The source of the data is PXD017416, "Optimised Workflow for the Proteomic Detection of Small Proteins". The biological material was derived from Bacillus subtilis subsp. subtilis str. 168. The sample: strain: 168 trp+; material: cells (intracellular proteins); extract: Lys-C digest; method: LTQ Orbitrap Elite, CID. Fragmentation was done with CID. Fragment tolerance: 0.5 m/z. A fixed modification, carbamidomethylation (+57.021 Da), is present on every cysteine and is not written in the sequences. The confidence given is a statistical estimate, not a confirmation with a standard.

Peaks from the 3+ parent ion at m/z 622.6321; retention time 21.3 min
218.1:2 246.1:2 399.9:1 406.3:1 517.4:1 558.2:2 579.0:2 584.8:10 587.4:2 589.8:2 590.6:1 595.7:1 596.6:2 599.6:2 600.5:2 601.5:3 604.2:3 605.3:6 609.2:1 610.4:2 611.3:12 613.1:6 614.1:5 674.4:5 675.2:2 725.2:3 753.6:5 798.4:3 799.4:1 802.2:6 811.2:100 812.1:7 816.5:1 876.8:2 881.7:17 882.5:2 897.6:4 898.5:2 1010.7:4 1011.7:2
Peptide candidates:
#1 NMN[Deamidated]GTVGPRGEASQTFAK [likely, 75%]
#2 NMNGTVGPRGEASQ[Deamidated]TFAK [unlikely, 20%]
Localization is not certain.
Source protein: Putative pre-16S rRNA nuclease (yrrK, O34634) | Taxon: Bacillus subtilis
Peaks accounted for for the first candidate:
- y16++, 811.2
- y8+, 881.7
- y15++, 753.6
- y13++, 674.4
- y14++, 725.2
- b7+, 675.2
- y11++, 596.6
- y8+ 13C, 882.5